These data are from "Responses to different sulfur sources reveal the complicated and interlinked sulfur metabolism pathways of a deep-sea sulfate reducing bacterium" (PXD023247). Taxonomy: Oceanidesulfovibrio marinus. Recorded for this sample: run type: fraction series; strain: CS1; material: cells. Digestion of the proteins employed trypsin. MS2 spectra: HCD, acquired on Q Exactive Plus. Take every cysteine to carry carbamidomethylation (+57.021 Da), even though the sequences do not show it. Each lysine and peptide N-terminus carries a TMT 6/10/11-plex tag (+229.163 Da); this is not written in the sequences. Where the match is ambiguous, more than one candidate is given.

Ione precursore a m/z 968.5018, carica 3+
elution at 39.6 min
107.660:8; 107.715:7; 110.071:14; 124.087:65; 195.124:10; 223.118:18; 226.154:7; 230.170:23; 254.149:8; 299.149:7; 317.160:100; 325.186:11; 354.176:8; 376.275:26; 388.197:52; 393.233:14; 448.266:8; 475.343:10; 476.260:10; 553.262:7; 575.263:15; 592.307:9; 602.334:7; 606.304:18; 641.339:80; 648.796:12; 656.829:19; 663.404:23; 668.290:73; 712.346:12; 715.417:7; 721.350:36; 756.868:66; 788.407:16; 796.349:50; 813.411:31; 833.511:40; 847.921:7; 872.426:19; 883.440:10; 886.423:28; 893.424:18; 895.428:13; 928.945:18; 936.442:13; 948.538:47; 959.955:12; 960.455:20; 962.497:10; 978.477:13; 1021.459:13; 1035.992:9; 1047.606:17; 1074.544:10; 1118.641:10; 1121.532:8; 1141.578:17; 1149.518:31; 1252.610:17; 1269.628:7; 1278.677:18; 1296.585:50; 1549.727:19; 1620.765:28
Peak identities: y_1 = 376.275, y_2 = 475.343, y_4 = 663.404, y_6 = 833.511, y_7 = 948.538, y_8 = 1047.606, y_9 = 1118.641, y_10 = 1278.677, b_4 = 602.334, b_5 = 715.417, b_8 = 1074.544, b_9++ = 606.304, b_10++ = 656.829, b_11++ = 721.350, b_12++ = 756.868, b_13++ = 813.411, b_14++ = 893.424, b_15++ = 928.945, b_16++ = 978.477, b_17++ = 1035.992, b_11-H2O++ = 712.346, parent-H2O+++ = 962.497, imm H = 110.071, cleaved tag = 230.170
Proposed peptide: ATEAIQCAHTEAICAVN[+0.9840]GIGMVK, secure
PTMs: deamidation on N17
Monoisotopic mass: 2902.4757 Da
Error: +2.7 ppm
Share of listed intensity explained: 36%